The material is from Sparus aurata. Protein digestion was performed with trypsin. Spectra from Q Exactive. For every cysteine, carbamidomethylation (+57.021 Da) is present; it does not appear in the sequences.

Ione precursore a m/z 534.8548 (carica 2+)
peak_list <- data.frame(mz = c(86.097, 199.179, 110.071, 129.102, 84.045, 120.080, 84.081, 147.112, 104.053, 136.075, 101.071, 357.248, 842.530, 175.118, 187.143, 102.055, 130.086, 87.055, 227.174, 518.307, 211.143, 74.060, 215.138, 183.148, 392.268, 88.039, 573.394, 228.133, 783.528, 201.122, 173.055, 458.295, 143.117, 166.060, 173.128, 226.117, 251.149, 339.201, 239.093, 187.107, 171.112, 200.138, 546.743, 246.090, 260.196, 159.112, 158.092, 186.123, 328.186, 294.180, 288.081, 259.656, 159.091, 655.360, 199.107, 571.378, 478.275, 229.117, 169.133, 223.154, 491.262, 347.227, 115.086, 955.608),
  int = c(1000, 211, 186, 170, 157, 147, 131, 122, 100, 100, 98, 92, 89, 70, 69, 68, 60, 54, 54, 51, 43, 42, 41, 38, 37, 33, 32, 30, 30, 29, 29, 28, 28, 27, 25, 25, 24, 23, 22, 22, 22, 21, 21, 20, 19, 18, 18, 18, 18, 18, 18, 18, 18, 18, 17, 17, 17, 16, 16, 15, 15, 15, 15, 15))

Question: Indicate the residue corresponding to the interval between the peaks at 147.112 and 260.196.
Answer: It works out to 113.084, which fits leucine or isoleucine (L/I) (residue mass 113.084).

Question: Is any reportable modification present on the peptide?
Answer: Negative.

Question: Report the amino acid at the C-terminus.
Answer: K, that is, lysine.

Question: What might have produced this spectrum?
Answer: LLGTLLTPLK [99%]

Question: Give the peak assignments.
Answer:
ion	m/z
Imm-T	74.060
Imm-K-NH3	84.081
Imm-L/I	86.097
y1-H2O	129.102
y1-NH3	130.086
int. LG-CO	143.117
y1	147.112
int. LG	171.112
int. PL-CO	183.148
int. TL-CO	187.143
int. TP	199.107
a2	199.179
int. PL	211.143
int. TL	215.138
b2	227.174
y2	260.196
y3	357.248
y4	458.295
y5	571.378
y8	842.530
y9	955.608

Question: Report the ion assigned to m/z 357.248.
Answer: m/z 357.248 corresponds to y3, i.e. the last 3 residues (PLK), charge 1+.